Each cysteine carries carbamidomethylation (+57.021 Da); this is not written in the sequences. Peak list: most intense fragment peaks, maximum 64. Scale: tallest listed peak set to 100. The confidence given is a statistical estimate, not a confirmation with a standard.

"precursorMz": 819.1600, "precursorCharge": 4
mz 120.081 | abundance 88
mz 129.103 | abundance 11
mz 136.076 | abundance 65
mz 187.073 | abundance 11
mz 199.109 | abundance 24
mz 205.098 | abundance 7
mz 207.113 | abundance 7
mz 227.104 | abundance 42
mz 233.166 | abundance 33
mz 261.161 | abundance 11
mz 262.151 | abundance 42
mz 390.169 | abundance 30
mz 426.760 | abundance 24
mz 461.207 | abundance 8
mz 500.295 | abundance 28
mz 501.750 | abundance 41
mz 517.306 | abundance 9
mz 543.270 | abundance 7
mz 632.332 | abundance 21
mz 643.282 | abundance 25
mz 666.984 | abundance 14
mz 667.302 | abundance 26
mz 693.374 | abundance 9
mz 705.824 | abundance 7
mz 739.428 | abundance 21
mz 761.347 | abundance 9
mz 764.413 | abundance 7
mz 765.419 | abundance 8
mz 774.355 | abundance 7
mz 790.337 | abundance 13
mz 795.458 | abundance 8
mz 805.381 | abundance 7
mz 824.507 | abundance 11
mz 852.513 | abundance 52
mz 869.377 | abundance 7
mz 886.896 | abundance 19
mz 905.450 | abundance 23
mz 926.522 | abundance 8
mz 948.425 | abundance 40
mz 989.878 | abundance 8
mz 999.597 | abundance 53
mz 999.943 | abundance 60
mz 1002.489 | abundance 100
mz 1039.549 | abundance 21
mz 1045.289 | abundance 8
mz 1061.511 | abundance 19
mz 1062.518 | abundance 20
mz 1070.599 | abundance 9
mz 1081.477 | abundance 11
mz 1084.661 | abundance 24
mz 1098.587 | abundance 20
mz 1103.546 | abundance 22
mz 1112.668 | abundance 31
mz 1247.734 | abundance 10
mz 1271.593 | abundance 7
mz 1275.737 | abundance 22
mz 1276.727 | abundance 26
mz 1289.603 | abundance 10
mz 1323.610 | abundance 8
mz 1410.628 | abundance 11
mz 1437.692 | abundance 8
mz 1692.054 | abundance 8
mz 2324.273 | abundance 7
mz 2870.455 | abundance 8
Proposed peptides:
1. RLSWPVLFLYPEYAQSDFISAFHEDSR	0.99
Modified residues: none; Mass error: +5.4 ppm; Share of listed intensity explained: 61%; Protein match: Tetratricopeptide repeat protein 4 (TTC4, O95801); Position in protein: 273-299
Annotated peaks:
immonium F: 120.081
immonium Y: 136.076
PE-CO internal: 199.109
PE internal: 227.104
LF-CO internal: 233.166
LF internal: 261.161
y2: 262.151
YPE internal: 390.169
b7²⁺: 426.760
PEYA internal: 461.207
b8²⁺: 500.295
y5: 643.282
y12²⁺: 705.824
b6: 739.428
y13-NH3²⁺: 761.347
y6: 790.337
y14²⁺: 805.381
b7: 852.513
y15²⁺: 886.896
y8: 948.425
b8: 999.597
y17²⁺: 999.943
y9: 1061.511
y9 13C: 1062.518
y18²⁺: 1081.477
b9: 1112.668
a10: 1247.734
b10: 1275.737
y11: 1323.610
y12: 1410.628

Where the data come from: The material is from Homo sapiens. For these spectra the fragmentation method was HCD.